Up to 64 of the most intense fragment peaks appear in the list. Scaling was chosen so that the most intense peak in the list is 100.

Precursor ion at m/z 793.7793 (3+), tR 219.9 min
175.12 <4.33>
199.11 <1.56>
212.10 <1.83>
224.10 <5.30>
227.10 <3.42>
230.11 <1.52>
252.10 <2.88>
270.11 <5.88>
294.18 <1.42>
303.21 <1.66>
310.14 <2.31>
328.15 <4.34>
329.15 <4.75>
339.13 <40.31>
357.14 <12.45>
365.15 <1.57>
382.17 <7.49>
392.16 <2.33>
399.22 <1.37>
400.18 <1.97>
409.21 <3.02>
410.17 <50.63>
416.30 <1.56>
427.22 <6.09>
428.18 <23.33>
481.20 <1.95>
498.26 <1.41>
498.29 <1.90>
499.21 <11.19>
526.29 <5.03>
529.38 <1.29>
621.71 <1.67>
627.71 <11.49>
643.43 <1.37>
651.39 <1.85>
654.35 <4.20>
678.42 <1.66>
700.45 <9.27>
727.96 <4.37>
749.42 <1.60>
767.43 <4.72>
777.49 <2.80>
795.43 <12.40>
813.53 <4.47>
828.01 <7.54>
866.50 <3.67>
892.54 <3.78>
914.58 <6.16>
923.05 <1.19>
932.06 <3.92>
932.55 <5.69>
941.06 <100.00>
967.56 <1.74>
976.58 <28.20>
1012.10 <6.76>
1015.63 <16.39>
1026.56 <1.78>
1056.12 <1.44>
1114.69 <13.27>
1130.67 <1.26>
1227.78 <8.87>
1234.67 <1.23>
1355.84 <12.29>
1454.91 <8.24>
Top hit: (-17.03)-QSASAAPETVVQLVTTLGNLLKR
Estimated confidence: 0.99
Mass error: -0.4 ppm; Intensity explained: 86%; Backbone bonds with an ion: 20 of 22; Protein match: Uncharacterized protein (Dmel\CG4554, Q9W246); Protein positions: 1257-1279; Protein's organism: Drosophila melanogaster; Order taken from the database: Q1-A3
Fragment matches: 175.12 = y1, 303.21 = y2, 416.30 = y3, 529.38 = y4, 643.43 = y5, 700.45 = y6, 813.53 = y7, 914.58 = y8, 1015.63 = y9, 1114.69 = y10, 1227.78 = y11, 1355.84 = y12, 678.42 = y12^2+, 1454.91 = y13, 727.96 = y13^2+, 777.49 = y14^2+, 828.01 = y15^2+, 892.54 = y16^2+, 941.06 = y17^2+, 976.58 = y18^2+, 1012.10 = y19^2+, 270.11 = b3, 357.14 = b4, 428.18 = b5, 499.21 = b6, 932.06 = y17-18^2+, 932.55 = y17-17^2+, 252.10 = b3-18, 339.13 = b4-18, 410.17 = b5-18, 481.20 = b6-18, 329.15 = a4, 400.18 = a5, 199.11 = internal PE-28, 212.10 = internal ASA-18, 227.10 = internal PE, 230.11 = internal ASA, 310.14 = internal PET-18, 328.15 = internal PET, 427.22 = internal PETV, 526.29 = internal PETVV, 654.35 = internal PETVVQ

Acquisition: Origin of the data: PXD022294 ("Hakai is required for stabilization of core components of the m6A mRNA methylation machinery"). Material from Drosophila melanogaster was analysed. Sample details: strain: S2R+; material: cells; genotype: control knockdown (lacZ dsRNA). The digest was prepared with trypsin. Fragmentation was carried out by HCD, with Q Exactive Plus as the instrument.